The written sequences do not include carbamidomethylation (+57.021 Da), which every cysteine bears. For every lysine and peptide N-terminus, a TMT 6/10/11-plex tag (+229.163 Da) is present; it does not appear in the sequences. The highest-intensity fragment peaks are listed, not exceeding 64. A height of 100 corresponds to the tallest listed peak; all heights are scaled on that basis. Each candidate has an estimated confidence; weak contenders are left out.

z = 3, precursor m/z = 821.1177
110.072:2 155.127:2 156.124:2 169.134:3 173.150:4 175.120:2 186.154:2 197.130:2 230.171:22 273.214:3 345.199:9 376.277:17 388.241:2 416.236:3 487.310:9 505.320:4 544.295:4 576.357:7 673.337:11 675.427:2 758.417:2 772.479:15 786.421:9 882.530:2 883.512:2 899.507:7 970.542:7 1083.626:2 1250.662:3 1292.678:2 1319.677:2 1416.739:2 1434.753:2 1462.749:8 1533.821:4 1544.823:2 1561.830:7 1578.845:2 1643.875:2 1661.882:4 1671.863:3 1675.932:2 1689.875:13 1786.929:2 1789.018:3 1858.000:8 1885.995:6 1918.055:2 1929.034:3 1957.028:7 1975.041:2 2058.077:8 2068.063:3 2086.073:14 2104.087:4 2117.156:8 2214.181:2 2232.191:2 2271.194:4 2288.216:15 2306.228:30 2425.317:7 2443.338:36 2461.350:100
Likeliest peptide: unidentified

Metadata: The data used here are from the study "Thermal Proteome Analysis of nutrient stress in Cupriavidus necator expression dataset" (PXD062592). Derived from Cupriavidus necator H16. The sample: strain: H16; material: cells. The digest was prepared with trypsin. Analysis was carried out on Q Exactive. Processing: isotope clusters collapsed and converted to charge 1; other peaks left as measured.